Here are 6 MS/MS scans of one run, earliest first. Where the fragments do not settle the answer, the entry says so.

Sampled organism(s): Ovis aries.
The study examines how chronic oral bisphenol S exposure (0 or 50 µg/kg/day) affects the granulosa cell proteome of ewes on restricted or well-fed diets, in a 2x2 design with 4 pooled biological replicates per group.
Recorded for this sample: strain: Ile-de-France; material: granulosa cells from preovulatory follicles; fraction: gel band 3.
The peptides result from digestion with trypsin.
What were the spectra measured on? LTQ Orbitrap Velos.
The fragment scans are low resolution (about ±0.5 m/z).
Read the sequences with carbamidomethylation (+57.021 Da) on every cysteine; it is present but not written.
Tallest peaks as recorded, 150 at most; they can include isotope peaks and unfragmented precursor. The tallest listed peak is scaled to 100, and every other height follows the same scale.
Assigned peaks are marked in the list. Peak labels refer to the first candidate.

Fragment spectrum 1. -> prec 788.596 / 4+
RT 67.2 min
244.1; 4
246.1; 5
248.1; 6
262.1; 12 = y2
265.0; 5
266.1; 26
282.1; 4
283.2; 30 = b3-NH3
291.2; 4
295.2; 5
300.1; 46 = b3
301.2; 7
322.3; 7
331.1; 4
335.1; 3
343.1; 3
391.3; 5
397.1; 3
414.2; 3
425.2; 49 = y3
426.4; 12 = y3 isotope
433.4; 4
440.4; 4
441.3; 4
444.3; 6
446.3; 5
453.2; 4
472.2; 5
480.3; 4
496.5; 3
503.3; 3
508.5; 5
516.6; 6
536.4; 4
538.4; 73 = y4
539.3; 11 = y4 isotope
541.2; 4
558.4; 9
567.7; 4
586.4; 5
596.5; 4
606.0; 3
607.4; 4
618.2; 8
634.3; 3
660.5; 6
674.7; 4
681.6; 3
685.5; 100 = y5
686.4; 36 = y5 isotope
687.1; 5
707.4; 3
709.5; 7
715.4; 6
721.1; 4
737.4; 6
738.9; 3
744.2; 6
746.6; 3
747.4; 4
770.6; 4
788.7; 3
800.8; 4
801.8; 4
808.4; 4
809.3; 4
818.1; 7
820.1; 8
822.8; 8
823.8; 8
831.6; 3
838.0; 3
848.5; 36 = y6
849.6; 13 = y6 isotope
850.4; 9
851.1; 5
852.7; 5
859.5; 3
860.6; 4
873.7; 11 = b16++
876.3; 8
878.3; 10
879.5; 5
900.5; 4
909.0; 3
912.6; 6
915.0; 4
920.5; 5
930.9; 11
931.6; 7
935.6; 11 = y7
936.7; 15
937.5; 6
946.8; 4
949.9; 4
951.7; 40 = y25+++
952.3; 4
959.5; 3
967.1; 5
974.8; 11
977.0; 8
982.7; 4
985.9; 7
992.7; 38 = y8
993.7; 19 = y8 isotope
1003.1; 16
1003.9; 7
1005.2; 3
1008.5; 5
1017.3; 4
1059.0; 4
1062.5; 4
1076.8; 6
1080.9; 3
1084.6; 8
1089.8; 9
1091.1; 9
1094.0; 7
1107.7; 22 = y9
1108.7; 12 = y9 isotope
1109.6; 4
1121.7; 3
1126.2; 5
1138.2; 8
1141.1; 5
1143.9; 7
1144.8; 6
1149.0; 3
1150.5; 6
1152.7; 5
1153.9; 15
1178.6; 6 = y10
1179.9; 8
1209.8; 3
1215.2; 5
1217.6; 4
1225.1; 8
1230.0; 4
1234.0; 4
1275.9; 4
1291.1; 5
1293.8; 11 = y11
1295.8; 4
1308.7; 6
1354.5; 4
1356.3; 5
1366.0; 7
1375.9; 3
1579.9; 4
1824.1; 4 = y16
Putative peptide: NGQPESEDKYGTTTSQLDADGSYFLYSR with a sodium ion in place of a proton (+21.982 Da); the site is not settled
Reliability: fairly high

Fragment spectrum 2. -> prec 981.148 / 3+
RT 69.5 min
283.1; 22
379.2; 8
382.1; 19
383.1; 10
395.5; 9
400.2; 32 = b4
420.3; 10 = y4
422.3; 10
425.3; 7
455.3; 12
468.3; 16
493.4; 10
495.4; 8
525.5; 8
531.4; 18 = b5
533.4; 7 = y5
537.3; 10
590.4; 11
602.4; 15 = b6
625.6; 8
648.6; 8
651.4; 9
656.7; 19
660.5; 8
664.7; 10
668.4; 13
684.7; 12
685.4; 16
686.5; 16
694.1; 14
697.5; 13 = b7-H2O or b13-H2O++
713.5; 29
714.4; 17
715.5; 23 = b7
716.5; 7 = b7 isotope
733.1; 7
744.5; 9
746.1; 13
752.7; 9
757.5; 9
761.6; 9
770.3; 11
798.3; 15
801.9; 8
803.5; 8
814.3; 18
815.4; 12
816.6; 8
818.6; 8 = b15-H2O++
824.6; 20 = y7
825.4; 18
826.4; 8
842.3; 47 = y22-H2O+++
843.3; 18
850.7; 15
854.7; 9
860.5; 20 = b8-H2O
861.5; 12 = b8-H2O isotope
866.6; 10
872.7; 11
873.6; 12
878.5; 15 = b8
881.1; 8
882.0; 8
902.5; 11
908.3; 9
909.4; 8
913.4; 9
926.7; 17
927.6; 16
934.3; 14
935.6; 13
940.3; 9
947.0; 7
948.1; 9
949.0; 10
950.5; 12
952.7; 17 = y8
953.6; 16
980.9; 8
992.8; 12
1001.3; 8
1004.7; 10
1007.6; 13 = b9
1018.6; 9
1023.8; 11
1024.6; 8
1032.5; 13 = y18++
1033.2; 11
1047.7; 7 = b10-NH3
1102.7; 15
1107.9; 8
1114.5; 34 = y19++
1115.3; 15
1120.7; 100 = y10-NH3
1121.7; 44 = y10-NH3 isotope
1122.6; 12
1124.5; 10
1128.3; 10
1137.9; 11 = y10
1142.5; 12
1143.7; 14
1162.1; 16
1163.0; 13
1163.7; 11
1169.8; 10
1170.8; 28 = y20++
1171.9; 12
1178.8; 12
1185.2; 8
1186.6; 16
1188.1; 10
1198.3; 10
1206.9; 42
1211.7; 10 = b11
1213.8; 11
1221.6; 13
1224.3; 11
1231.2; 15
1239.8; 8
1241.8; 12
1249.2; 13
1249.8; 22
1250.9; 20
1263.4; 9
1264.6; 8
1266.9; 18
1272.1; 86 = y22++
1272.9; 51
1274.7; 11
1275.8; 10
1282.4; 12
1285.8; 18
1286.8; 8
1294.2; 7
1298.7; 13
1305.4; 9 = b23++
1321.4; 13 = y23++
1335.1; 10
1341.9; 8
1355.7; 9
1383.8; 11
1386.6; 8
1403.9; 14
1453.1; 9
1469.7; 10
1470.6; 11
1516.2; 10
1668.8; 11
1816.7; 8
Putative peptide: GDKVMAIYEGFTVQNEANKYQLSVSK with a sodium ion in place of a proton (+21.982 Da); the site is not settled
Reliability: fairly high

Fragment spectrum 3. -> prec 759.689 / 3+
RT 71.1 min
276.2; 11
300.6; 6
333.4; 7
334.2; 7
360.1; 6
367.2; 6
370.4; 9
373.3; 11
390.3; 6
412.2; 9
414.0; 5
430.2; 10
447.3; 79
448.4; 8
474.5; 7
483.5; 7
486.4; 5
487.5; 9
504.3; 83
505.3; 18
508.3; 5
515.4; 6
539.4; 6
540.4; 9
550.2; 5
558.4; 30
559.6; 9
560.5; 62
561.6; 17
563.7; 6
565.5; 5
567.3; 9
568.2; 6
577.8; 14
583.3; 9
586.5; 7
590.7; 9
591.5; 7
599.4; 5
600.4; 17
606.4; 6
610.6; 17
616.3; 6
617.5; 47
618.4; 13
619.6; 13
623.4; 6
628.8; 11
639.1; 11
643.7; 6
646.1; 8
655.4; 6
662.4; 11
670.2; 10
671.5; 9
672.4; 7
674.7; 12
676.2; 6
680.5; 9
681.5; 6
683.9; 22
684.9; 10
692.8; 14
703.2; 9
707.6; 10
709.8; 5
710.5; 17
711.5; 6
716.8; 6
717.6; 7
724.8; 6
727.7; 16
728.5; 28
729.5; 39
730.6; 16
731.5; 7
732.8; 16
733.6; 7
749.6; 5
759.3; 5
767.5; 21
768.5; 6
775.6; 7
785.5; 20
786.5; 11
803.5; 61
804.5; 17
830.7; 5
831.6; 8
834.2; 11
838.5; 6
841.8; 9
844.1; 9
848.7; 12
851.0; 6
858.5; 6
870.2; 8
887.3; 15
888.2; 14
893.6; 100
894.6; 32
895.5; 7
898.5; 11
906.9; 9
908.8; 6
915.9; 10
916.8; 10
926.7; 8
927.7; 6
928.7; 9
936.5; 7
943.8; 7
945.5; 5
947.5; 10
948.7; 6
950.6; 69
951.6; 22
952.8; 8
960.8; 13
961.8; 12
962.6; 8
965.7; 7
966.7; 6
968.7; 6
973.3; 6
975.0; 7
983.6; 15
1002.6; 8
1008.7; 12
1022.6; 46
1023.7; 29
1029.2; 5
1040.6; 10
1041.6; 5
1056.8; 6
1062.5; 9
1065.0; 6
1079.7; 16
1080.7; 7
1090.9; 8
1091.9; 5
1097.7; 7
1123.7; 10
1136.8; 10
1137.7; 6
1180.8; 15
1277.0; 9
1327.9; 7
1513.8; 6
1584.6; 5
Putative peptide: unidentified

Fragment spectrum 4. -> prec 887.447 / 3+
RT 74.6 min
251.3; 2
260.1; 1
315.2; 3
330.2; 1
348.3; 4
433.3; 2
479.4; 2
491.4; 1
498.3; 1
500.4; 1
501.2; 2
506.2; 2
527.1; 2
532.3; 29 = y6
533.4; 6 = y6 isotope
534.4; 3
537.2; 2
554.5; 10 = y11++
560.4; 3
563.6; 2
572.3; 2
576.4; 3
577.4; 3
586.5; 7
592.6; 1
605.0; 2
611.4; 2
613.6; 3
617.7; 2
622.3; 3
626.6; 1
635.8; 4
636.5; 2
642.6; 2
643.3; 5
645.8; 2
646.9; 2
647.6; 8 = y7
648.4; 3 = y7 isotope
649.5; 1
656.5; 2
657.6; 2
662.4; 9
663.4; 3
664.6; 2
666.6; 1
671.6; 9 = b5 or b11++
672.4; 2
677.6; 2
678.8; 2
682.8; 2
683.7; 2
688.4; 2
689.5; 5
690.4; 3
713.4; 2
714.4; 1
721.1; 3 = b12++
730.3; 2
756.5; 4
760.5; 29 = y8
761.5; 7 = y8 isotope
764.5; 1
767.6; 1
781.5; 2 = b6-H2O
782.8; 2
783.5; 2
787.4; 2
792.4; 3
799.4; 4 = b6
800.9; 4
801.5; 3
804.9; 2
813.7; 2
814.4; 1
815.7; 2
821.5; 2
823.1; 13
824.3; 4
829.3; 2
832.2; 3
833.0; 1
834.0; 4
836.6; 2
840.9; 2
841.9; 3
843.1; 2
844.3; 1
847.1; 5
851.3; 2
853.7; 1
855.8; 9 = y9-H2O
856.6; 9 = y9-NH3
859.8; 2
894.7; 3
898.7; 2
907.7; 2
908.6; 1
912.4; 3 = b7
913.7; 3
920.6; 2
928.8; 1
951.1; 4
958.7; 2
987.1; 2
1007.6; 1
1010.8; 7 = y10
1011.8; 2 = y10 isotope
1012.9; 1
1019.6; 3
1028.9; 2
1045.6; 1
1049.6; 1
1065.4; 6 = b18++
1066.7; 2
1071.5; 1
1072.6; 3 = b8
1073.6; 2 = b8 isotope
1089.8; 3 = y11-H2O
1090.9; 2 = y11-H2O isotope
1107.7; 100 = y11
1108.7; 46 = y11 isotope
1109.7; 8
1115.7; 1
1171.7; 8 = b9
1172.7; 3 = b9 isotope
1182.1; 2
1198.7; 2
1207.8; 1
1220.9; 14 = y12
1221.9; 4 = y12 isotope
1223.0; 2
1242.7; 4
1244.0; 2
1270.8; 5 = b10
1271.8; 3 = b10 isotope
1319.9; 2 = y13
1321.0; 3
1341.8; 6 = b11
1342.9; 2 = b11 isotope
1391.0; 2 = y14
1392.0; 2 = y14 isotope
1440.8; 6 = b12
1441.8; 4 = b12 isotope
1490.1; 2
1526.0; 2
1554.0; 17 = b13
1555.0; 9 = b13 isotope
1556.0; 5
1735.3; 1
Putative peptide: TCEE(+14.02)HQLCVVAVLPHILDTGAAGR
Reliability: low
Other possibilities: TCE(+14.02)EHQLCVVAVLPHILDTGAAGR (low)
The fragments leave the site open.

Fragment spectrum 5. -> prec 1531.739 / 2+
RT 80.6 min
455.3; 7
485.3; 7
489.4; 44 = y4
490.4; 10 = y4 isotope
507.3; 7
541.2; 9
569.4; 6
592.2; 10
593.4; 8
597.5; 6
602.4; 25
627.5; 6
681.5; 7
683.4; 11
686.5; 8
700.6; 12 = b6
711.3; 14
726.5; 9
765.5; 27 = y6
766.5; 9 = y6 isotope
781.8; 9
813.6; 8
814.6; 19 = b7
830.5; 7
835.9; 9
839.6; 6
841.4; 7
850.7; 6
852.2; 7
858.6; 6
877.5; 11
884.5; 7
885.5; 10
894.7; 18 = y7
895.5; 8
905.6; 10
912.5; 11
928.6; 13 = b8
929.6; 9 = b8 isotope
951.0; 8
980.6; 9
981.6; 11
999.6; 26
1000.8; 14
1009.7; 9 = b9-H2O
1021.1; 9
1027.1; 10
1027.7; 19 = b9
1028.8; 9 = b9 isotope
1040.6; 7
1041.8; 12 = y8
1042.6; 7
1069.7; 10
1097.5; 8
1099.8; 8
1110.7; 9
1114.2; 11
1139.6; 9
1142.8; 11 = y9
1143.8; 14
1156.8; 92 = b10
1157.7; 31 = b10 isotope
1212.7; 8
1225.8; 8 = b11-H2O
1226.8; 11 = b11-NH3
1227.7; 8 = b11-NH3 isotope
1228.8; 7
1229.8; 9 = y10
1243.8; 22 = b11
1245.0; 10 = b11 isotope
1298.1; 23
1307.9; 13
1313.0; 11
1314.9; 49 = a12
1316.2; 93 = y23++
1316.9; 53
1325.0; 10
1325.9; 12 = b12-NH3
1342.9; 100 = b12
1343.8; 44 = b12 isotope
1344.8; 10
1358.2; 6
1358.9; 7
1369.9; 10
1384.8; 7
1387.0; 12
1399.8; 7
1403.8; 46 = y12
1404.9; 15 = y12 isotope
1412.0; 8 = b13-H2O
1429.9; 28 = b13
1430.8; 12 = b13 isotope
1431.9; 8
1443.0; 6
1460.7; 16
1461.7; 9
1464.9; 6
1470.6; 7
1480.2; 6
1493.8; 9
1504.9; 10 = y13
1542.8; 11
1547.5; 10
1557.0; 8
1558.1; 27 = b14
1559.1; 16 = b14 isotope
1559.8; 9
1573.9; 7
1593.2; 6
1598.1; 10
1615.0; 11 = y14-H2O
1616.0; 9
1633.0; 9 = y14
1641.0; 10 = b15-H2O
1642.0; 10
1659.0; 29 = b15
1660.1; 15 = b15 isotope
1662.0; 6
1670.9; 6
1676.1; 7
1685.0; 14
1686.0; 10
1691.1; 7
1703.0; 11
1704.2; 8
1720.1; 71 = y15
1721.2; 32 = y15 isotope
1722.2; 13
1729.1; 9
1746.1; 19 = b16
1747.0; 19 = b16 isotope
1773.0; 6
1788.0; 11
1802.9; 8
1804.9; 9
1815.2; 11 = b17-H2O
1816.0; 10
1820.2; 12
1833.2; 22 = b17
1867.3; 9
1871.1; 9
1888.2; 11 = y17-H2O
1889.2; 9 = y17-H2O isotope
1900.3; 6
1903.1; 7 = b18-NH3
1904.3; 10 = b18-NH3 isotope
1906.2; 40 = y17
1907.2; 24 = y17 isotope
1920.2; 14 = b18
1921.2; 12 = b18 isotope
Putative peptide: SVEDLRNNVESVSQTSSSTFEYITQLK as its M+1 isotope
Reliability: medium
Other possibilities: SVEDLRNN(+0.98)VESVSQTSSSTFEYITQLK (very low); SVEDLRN(+0.98)NVESVSQTSSSTFEYITQLK (very low)

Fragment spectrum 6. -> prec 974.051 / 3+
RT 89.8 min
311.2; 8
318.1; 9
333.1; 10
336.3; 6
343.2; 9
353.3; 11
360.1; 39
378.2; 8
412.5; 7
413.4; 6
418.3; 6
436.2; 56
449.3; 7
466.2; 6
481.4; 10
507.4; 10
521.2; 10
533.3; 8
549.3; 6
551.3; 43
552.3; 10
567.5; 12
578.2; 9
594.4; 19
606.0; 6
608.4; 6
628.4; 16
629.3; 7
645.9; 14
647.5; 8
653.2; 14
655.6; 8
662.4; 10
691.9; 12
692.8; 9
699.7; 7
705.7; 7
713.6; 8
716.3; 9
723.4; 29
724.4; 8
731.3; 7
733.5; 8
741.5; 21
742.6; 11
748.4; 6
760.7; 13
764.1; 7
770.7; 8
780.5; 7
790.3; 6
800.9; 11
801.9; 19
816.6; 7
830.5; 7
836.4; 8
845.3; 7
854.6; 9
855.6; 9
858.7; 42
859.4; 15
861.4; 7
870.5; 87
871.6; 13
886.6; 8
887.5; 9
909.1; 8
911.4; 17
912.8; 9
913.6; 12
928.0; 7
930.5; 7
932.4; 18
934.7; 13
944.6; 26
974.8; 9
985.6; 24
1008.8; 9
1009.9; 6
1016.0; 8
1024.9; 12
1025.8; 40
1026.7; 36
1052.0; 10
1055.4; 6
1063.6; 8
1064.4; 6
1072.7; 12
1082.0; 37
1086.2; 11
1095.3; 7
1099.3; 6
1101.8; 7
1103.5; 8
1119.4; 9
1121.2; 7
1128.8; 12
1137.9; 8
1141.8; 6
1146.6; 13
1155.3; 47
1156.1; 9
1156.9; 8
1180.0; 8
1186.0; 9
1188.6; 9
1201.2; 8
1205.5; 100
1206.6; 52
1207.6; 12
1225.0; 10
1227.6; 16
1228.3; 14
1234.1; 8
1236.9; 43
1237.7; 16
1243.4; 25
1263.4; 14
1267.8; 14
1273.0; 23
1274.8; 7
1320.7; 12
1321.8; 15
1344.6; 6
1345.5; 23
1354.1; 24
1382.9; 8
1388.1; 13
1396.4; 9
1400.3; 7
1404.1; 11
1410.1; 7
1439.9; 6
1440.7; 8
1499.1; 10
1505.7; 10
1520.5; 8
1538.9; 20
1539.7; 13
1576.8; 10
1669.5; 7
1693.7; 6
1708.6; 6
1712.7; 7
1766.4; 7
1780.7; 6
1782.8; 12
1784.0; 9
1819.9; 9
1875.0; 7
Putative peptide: unassigned